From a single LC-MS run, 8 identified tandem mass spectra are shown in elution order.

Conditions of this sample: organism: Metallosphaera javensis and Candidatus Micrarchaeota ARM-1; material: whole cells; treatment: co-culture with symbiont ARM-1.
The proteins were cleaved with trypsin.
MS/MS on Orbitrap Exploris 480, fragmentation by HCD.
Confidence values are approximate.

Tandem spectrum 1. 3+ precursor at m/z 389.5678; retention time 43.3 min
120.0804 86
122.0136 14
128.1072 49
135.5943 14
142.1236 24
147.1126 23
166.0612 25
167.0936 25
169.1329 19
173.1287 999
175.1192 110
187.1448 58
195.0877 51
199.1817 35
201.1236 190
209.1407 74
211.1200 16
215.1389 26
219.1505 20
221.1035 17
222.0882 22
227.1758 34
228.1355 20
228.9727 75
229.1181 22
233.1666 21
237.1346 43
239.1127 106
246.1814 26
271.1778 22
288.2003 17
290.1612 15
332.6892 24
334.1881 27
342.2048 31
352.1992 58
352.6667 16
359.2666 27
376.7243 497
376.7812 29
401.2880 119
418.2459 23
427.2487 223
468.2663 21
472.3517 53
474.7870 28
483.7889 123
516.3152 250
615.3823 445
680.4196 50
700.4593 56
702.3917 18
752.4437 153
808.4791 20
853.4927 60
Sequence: SLLTHVDIIR, probability 99%
PTMs: none
Precursor mass error: -0.3 ppm
Order not fixed by the main ion series: S1-L2
Peaks accounted for:
173.1287,a2+
376.7243,y6++
615.3823,y5+
516.3152,y4+
427.2487,y7++
201.1236,b2+
752.4437,y6+
483.7889,y8++
401.2880,y3+
175.1192,y1+
239.1127,internal TH
209.1407,internal HV-CO
853.4927,y7+
352.1992,internal LTH
187.1448,internal LT-CO
237.1346,internal HV
199.1817,internal LL-CO
227.1758,internal LL
342.2048,internal DII
474.7870,y8-H2O++
334.1881,internal LTH-H2O
215.1389,internal LT
418.2459,y7-H2O++
229.1181,internal DI
271.1778,y2-NH3+
288.2003,y2+
221.1035,internal TH-H2O
211.1200,internal TH-CO

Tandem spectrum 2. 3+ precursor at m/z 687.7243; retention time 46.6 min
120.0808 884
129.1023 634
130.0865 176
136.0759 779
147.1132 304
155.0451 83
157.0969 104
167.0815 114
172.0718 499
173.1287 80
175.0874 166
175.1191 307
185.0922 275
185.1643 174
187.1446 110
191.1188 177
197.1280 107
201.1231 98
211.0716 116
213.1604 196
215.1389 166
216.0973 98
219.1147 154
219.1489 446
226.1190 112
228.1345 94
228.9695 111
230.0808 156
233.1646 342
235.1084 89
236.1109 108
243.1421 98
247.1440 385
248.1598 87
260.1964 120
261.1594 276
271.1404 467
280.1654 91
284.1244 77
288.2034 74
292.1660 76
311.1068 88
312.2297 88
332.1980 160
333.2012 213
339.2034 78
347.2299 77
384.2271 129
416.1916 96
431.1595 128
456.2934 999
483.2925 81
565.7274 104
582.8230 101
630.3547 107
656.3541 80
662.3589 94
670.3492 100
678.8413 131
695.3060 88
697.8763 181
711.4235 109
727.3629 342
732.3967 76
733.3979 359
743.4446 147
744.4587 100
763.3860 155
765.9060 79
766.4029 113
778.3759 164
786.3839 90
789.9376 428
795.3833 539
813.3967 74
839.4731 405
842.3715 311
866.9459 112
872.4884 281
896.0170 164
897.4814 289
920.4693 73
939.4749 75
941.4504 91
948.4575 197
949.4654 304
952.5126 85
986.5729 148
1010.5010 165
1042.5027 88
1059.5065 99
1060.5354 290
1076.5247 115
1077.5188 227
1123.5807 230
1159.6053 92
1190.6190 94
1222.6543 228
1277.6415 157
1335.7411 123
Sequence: GNVIVIAATNRPNAVDPALR, probability 99%
PTMs: none
Precursor mass error: +1.0 ppm
Order not fixed by the main ion series: G1-N2, T9-R11, P12-D16, P17-A18
Peaks accounted for:
456.2934,y4+
172.0718,b2+
271.1404,b3+
789.9376,y15++
839.4731,y16++
733.3979,y14++
175.1191,y1+
697.8763,y13++
896.0170,y17++
384.2271,b4+
243.1421,a3+
662.3589,y12++
312.2297,internal VIV
952.5126,y9+
155.0451,b2-NH3+
483.2925,b5+
284.1244,internal DPA
288.2034,y2+

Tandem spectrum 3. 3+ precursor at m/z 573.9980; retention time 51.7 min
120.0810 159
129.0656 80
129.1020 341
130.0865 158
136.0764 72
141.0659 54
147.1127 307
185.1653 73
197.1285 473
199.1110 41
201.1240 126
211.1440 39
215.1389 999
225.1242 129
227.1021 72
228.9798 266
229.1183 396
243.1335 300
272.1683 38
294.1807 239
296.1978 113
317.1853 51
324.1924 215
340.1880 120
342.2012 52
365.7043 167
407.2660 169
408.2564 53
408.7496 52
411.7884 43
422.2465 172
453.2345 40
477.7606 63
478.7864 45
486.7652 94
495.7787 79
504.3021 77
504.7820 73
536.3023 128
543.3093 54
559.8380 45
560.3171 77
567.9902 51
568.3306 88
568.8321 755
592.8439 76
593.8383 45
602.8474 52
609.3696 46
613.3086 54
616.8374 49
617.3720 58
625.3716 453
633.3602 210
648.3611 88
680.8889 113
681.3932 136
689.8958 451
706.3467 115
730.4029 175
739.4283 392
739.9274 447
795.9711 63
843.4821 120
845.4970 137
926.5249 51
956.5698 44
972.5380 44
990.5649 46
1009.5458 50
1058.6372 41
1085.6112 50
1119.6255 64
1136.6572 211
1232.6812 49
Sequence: ELVELPLRHPELFK, probability 99%
PTMs: none
Precursor mass error: +0.1 ppm
Order not fixed by the main ion series: P6-L7, R8-H9
Peaks accounted for:
215.1389,a2+
568.8321,y9++
625.3716,y10++
689.8958,y11++
739.9274,y12++ isotope
229.1183,internal VE
739.4283,y12++
129.1020,y1-H2O+
147.1127,y1+
243.1335,b2+
294.1807,y2+
324.1924,b3-H2O+
1136.6572,y9+
633.3602,y5+
730.4029,internal PLRHPE
407.2660,y3+
120.0810,Imm-F
130.0865,y1-NH3+
681.3932,y11-H2O++ isotope
225.1242,b2-H2O+
536.3023,y4+
201.1240,internal VE-CO
340.1880,internal ELP
680.8889,y11-H2O++
648.3611,b11-H2O++
504.3021,internal PLRH
560.3171,y9-NH3++
592.8439,b10++
227.1021,internal PE
1119.6255,y9-NH3+
795.9711,y13++
342.2012,b3+
567.9902,precursor-H2O+++
926.5249,y7+
317.1853,y5++
453.2345,b4-H2O+
211.1440,internal LP

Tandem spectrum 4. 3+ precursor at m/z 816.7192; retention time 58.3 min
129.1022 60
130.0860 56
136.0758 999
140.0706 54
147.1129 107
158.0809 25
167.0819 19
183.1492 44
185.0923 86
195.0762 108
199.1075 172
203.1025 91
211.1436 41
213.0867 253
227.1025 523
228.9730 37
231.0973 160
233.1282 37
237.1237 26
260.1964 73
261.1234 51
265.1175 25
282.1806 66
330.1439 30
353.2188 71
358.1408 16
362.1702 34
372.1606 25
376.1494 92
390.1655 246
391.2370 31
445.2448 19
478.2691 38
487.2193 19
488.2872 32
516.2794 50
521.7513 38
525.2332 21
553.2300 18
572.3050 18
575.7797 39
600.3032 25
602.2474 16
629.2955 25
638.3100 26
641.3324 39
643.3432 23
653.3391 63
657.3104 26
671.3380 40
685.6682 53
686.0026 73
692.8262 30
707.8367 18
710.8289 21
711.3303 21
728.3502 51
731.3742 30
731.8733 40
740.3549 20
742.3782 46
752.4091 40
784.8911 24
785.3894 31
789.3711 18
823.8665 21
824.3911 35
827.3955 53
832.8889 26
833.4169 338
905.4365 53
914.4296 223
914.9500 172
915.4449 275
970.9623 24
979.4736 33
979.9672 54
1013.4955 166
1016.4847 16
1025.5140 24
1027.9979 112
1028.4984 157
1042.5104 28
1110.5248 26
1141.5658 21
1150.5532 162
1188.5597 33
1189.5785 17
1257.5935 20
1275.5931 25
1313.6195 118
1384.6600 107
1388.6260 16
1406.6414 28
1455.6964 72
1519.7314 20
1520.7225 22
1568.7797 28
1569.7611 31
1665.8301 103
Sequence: ETYPEYPLAAYHVSGEYSMIK, probability 99%
PTMs: none
Precursor mass error: +0.1 ppm
Order not fixed by the main ion series: E1-T2, G15-E16
Peaks accounted for:
136.0758,Imm-Y
227.1025,internal PE
833.4169,y15++
915.4449,y16++ isotope
213.0867,b2-H2O+
390.1655,internal YPE
914.4296,y8+
914.9500,y16++
199.1075,internal PE-CO
1013.4955,y9+
1150.5532,y10+
231.0973,b2+
1028.4984,y18++ isotope
1313.6195,y11+
1027.9979,y18++
1384.6600,y12+
147.1129,y1+
1665.8301,y15+
376.1494,b3-H2O+
203.1025,a2+
686.0026,y18+++ isotope
260.1964,y2+
1455.6964,y13+
353.2188,internal PLAA
282.1806,internal PLA
653.3391,internal PLAAYH
129.1022,y1-H2O+
130.0860,y1-NH3+
979.9672,y17++ isotope
685.6682,y18+++
827.3955,y7+
728.3502,y13++
261.1234,internal YP
516.2794,internal PLAAY
183.1492,internal PL-CO
211.1436,internal PL
671.3380,internal PEYPLA
575.7797,y10++
641.3324,y5+
478.2691,y4+
233.1282,internal YP-CO
362.1702,internal TYP
979.4736,y17++
785.3894,y14++ isotope
391.2370,y3+
692.8262,y12++
1568.7797,y14+
657.3104,y11++
237.1237,internal TY-CO
600.3032,internal PEYPL
265.1175,internal TY
784.8911,y14++
970.9623,y17-NH3++
487.2193,internal PEYP
445.2448,internal YPLA
553.2300,internal YPEY
602.2474,b5-H2O+

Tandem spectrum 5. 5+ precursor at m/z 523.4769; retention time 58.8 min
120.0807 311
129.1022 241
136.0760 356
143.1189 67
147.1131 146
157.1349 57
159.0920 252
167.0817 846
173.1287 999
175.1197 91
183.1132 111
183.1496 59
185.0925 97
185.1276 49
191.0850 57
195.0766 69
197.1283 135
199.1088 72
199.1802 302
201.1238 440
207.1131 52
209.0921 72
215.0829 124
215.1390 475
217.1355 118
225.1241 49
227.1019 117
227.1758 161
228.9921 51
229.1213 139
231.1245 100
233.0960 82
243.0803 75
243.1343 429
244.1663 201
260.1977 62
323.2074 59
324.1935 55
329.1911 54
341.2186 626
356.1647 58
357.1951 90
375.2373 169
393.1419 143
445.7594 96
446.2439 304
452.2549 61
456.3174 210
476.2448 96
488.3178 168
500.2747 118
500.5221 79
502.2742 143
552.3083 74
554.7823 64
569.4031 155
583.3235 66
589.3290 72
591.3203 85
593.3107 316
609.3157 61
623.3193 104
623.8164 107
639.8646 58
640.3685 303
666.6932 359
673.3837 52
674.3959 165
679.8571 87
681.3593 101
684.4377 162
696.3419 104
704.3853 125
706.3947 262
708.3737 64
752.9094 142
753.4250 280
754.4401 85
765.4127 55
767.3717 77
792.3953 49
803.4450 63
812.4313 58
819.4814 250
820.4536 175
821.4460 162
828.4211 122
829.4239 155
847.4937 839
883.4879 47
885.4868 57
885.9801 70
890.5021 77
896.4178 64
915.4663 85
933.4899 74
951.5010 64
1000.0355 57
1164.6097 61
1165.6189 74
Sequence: EMIELPMKHPELFQHLGIEPPK, probability 98%
PTMs: none
Precursor mass error: -0.5 ppm
Order not fixed by the main ion series: E1-L5, P6-M7, F13-Q14, H15-L16, G17-E19
Peaks accounted for:
341.2186,y3+
666.6932,y17+++
120.0807,Imm-F
640.3685,y6+
129.1022,y1-H2O+
244.1663,y2+
821.4460,y14++
147.1131,y1+
502.2742,y13+++
752.9094,y13++
704.3853,y12++
445.7594,y8++
357.1951,internal PMK
233.0960,a2+
890.5021,y8+
243.0803,b2-H2O+
583.3235,y10++
452.2549,y4-H2O+
323.2074,y3-H2O+
356.1647,b3-H2O+
639.8646,y11++
812.4313,y14-H2O++
885.4868,y15++
324.1935,y3-NH3+

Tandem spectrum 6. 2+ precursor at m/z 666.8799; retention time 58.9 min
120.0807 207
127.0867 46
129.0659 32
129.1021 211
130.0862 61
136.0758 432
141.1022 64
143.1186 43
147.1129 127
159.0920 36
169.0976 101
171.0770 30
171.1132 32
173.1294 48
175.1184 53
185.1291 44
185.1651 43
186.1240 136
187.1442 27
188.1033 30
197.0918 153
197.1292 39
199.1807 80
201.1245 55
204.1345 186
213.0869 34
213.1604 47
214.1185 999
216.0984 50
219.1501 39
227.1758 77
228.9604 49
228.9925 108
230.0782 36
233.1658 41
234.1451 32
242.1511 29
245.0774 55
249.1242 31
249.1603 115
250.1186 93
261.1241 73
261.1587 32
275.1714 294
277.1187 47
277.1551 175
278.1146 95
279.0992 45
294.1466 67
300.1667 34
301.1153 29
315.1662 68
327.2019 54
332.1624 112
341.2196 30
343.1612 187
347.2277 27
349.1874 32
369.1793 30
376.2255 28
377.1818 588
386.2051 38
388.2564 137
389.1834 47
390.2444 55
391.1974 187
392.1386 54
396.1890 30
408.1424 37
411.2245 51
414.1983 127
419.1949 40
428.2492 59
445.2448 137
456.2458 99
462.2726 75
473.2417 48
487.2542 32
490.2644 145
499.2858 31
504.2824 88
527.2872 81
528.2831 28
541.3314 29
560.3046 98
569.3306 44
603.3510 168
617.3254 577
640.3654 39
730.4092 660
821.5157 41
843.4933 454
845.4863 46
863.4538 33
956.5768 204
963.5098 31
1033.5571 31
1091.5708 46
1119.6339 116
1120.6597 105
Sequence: VNYLIIGGDIAGK, probability 99%
PTMs: none
Precursor mass error: +0.3 ppm
Order not fixed by the main ion series: V1-N2, G8-D9
Peaks accounted for:
214.1185,b2+
730.4092,y8+
377.1818,b3+
617.3254,y7+
843.4933,y9+
136.0758,Imm-Y
275.1714,y3+
129.1021,y1-H2O+
956.5768,y10+
343.1612,internal IGGD
391.1974,internal NYL
204.1345,y2+
277.1551,internal YL
603.3510,b5+
197.0918,b2-NH3+
490.2644,b4+
388.2564,y4+
186.1240,a2+
147.1129,y1+
1119.6339,y11+
249.1603,internal YL-CO
560.3046,y6+
278.1146,internal NY
250.1186,internal NY-CO
504.2824,internal NYLI
199.1807,internal LI-CO
227.1758,internal LI
462.2726,a4+
130.0862,y1-NH3+
473.2417,b4-NH3+
185.1291,internal IA
143.1186,internal IG-CO
230.0782,internal GGD
171.1132,internal IG
349.1874,a3+
129.0659,internal AG
341.2196,internal IIGG
242.1511,internal IAG

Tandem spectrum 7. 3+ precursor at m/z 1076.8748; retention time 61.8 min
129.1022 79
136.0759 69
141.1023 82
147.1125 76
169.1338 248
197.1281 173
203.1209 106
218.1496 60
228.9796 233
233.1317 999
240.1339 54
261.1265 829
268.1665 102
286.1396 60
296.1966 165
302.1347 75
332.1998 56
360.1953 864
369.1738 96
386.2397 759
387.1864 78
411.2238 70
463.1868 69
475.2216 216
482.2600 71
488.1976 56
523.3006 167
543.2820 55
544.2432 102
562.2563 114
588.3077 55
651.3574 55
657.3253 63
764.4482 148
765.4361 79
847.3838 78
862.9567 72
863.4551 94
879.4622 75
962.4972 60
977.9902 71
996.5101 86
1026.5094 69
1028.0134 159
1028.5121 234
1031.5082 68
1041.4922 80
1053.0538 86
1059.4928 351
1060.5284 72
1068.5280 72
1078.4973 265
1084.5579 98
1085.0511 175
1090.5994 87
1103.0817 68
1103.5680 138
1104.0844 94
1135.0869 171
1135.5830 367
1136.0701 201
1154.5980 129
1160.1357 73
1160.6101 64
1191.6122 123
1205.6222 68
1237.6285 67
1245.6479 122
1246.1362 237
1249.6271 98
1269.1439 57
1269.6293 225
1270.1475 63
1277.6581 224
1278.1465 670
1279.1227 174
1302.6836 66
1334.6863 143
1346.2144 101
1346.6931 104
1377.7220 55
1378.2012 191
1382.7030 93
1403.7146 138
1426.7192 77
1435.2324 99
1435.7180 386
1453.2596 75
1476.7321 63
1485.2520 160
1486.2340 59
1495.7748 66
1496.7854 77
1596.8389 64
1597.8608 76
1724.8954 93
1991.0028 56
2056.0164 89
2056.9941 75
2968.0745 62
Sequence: M(+15.99)LVDSLGDITITNDGATLLDKM(+15.99)DLQHPAAK, probability 99%
PTMs: oxidation on M1 and oxidation on M22
Precursor mass error: -0.9 ppm
Order not fixed by the main ion series: M1-L2, G7-D8, T12-D14, G15-A16, P27-A28
Peaks accounted for:
233.1317,a2+
360.1953,b3+
261.1265,b2+
386.2397,y4+
1135.5830,y21++ isotope
1028.5121,y19++ isotope
1269.6293,y11+
1277.6581,y24++
475.2216,b4+
1085.0511,y20++ isotope
197.1281,b2-CH4SO+
1135.0869,y21++
523.3006,y5+
296.1966,b3-CH4SO+
1028.0134,y19++
764.4482,y7+
1154.5980,y10+
1191.6122,y22++
1245.6479,y24-CH4SO++
562.2563,b5+
544.2432,b5-H2O+
1435.2324,y27++
1084.5579,y20++
863.4551,y16++ isotope
1724.8954,y16+
1382.7030,y12+
1090.5994,y10-CH4SO+
129.1022,y1-H2O+
387.1864,internal GDIT
847.3838,b8+
1496.7854,y13+ isotope
1426.7192,y27-NH3++
147.1125,y1+
879.4622,y8+
2056.9941,b20-H2O+
302.1347,internal VDS
862.9567,y16++
411.2238,b4-CH4SO+
1026.5094,y9+
1205.6222,y11-CH4SO+
1103.0817,y21-CH4SO++
1495.7748,y13+
1596.8389,y14+
657.3253,b6-H2O+
286.1396,internal LGD
218.1496,y2+
1269.1439,y24-NH3++
332.1998,a3+
1377.7220,y26++
651.3574,y6+
240.1339,internal PAA

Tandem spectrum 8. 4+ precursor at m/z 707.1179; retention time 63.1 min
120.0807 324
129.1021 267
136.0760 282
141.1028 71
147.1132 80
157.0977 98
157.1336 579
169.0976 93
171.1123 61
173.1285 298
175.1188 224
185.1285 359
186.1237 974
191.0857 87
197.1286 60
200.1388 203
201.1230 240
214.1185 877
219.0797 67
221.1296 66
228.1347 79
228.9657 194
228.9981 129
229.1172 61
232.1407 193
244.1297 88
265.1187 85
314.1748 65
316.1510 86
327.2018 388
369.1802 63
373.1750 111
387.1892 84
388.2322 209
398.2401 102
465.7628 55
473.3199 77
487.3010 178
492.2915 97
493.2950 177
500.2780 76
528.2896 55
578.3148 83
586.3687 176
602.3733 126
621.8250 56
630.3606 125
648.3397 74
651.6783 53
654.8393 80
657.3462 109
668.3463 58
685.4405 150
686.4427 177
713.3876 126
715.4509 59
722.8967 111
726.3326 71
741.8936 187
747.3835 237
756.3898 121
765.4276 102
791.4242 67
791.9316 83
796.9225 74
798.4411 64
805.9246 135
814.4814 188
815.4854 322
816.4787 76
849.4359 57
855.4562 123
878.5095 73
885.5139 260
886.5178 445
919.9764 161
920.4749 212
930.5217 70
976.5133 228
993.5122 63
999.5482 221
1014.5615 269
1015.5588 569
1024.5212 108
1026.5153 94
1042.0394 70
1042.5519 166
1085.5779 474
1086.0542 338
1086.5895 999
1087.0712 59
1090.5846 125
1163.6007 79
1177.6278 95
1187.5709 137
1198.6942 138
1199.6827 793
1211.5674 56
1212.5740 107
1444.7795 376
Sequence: ALSDLGVSMIEAGHPAVSPDIYEGIKR, probability 99%
PTMs: none
Precursor mass error: -0.2 ppm
Order not fixed by the main ion series: A1-L2, S3-D4, G6-S8, A12-G13, P15-V17, P19-D20, G24-K26
Peaks accounted for:
157.1336,a2+
1444.7795,y13+
185.1285,b2+
136.0760,Imm-Y
976.5133,y18++
175.1188,y1+
920.4749,y17++ isotope
200.1388,y3-NH3++
919.9764,y17++
602.3733,y5+
1090.5846,y9+
855.4562,y16++
722.8967,y13++
373.1750,internal SDLG
765.4276,y6+
1177.6278,y10+
244.1297,internal GVS
316.1510,internal LSD
387.1892,b4+
791.9316,y14++ isotope
1163.6007,y22++
473.3199,y4+
500.2780,b5+
878.5095,y7+
1042.0394,y19++
791.4242,y14++
314.1748,internal IEA
369.1802,b4-H2O+
Probable co-eluting peptide: NVLAEAEVVVGVGR (2+, m/z 706.40): b2+ 214.1185, y2+ 232.1407, b3+ 327.2018, y4+ 388.2322, b4+ 398.2401, y5+ 487.3010, y6+ 586.3687, y7+ 685.4405, y8+ 814.4814, y9+ 885.5139, y10+ 1014.5615